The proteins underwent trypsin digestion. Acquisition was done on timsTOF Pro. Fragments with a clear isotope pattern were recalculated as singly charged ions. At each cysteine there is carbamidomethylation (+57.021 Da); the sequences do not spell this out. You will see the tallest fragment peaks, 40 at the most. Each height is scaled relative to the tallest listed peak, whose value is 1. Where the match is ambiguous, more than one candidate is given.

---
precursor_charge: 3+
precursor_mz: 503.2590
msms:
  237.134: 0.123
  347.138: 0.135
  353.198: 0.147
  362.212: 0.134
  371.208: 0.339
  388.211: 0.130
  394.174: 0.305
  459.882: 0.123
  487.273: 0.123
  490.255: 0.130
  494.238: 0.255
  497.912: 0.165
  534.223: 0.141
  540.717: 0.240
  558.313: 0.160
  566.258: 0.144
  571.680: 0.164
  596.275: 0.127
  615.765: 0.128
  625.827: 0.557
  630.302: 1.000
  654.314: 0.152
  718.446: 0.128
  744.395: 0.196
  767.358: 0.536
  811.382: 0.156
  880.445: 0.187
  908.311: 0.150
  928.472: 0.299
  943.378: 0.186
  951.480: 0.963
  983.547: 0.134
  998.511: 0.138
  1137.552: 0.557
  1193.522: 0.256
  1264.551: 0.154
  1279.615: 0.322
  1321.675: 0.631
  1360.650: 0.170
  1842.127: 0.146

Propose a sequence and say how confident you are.
#1 WALWAIHHVCSK	very strong

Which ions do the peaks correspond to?
y3 = 394.174; y5 = 630.302; y6 = 767.358; y7 = 880.445; y8 = 951.480; y9 = 1137.552; y10(2+) = 625.827; y11 = 1321.675; b3 = 371.208; b3-H2O = 353.198; internal HV = 237.134; internal VCS = 347.138; internal IHH = 388.211; internal IHHV = 487.273; internal HHVC = 534.223

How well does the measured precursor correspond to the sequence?
The computed m/z is 503.2591; the error is therefore -0.2 ppm.

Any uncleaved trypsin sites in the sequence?
No site was missed.